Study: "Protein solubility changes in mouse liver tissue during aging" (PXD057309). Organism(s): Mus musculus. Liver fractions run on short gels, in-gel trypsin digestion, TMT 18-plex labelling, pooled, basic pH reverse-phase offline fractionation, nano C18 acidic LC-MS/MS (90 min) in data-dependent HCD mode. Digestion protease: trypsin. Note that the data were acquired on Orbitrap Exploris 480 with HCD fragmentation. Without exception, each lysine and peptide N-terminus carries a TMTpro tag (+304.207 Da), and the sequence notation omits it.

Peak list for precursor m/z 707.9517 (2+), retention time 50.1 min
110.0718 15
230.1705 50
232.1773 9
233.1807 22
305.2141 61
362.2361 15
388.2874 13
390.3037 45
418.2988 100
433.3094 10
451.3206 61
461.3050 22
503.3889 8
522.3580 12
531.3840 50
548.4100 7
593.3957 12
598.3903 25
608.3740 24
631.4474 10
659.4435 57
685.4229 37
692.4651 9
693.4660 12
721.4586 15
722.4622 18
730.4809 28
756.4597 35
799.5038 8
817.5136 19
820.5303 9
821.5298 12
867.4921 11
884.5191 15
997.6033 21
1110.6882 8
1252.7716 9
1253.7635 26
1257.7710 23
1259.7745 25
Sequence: LLQASFK
Reliability: 0.99
Molecular formula: C54[13C]14H113N11[15N]4O16
Share of listed intensity explained: 62%
Bond coverage: 6 of 6
Annotated peaks:
110.0718 15 unassigned
230.1705 50 unassigned
232.1773 9 unassigned
233.1807 22 unassigned
305.2141 61 intact tag
362.2361 15 unassigned
388.2874 13 unassigned
390.3037 45 a1
418.2988 100 b1
433.3094 10 y1-H2O
451.3206 61 y1
461.3050 22 unassigned
503.3889 8 a2
522.3580 12 unassigned
531.3840 50 b2
548.4100 7 unassigned
593.3957 12 unassigned
598.3903 25 y2
608.3740 24 unassigned
631.4474 10 a3
659.4435 57 b3
685.4229 37 y3
692.4651 9 unassigned
693.4660 12 unassigned
721.4586 15 unassigned
722.4622 18 unassigned
730.4809 28 b4
756.4597 35 y4
799.5038 8 b5-H2O
817.5136 19 b5
820.5303 9 unassigned
821.5298 12 unassigned
867.4921 11 y5-NH3
884.5191 15 y5
997.6033 21 y6
1110.6882 8 unassigned
1252.7716 9 unassigned
1253.7635 26 unassigned
1257.7710 23 unassigned
1259.7745 25 unassigned
Likely interfering peptide: GVFIVAAK, charge 2, m/z 706.96; its peaks: b2 461.31 | y2 522.36 | y3 593.40 | b3 608.37 | y4 692.47 | b4 721.46 | b5 820.53